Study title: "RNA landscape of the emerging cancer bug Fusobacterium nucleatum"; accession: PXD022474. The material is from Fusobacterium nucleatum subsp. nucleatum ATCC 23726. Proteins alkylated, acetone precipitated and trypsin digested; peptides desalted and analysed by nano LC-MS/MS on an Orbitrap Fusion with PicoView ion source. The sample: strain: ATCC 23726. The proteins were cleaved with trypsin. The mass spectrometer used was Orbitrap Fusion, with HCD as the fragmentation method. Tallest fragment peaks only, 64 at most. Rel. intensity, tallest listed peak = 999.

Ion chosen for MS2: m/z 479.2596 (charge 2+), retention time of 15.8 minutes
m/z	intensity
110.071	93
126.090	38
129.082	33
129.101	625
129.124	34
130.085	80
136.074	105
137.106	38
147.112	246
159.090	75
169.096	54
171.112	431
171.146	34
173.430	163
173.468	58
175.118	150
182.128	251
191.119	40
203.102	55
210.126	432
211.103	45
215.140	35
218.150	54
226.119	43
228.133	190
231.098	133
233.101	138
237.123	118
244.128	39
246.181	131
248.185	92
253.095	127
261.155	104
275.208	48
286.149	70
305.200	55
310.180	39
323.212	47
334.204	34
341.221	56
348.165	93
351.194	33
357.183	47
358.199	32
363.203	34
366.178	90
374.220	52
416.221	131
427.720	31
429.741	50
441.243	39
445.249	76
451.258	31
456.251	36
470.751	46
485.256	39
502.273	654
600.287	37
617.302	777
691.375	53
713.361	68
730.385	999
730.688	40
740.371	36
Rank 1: [+42.0106]-GKLDGAAQR
Estimated confidence: highly likely
Other candidates: -
Modifications: acetylation on the N-terminus
Intensity explained: 46%
Bond coverage: 7 of 8
Source protein: Glyceraldehyde-3-phosphate dehydrogenase (gap, D5RAR0)
Taxon: Fusobacterium nucleatum
Observed mass: 956.505 Da
Ion assignments:
110.071	93	none
126.090	38	none
129.082	33	none
129.101	625	none
129.124	34	none
130.085	80	none
136.074	105	none
137.106	38	none
147.112	246	none
159.090	75	none
169.096	54	none
171.112	431	none
171.146	34	none
173.430	163	none
173.468	58	none
175.118	150	y1
182.128	251	none
191.119	40	none
203.102	55	none
210.126	432	b2-H2O
211.103	45	none
215.140	35	none
218.150	54	none
226.119	43	none
228.133	190	b2
231.098	133	none
233.101	138	none
237.123	118	none
244.128	39	none
246.181	131	none
248.185	92	none
253.095	127	none
261.155	104	none
275.208	48	none
286.149	70	y2-NH3
305.200	55	none
310.180	39	none
323.212	47	b3-H2O
334.204	34	none
341.221	56	b3
348.165	93	none
351.194	33	none
357.183	47	y3-NH3
358.199	32	none
363.203	34	none
366.178	90	none
374.220	52	y3
416.221	131	none
427.720	31	none
429.741	50	y8 2+
441.243	39	none
445.249	76	y4
451.258	31	none
456.251	36	b4
470.751	46	precursor-NH3 2+
485.256	39	y5-NH3
502.273	654	y5
600.287	37	none
617.302	777	y6
691.375	53	none
713.361	68	y7-NH3
730.385	999	y7
730.688	40	none
740.371	36	none